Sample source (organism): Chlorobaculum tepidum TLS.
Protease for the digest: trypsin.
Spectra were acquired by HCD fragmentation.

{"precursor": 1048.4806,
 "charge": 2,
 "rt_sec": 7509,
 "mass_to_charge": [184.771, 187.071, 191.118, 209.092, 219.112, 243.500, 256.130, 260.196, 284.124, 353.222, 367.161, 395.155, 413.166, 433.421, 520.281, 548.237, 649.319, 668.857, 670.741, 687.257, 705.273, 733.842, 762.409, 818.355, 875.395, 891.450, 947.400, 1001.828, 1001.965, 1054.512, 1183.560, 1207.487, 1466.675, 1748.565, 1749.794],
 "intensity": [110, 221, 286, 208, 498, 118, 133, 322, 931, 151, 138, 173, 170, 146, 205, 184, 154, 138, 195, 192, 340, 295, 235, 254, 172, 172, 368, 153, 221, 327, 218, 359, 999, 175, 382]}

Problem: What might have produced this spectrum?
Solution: FAQPGEPGEEYELEMELK (99%)

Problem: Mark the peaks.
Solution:
- int(GE), 187.071
- a2, 191.118
- b2, 219.112
- y2, 260.196
- int(PGE), 284.124
- int(EPGE), 413.166
- y4, 520.281
- y5, 649.319
- int(PGEEYE), 705.273
- y12^2, 733.842
- y6, 762.409
- y14-17^2, 818.355
- y15^2, 875.395
- y7, 891.450
- y8, 1054.512
- y9, 1183.560
- y12, 1466.675
- y15, 1749.794

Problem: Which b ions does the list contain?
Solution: b2.

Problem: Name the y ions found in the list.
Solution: y2, y4, y5, y6, y7, y8, y9, y12 and y15.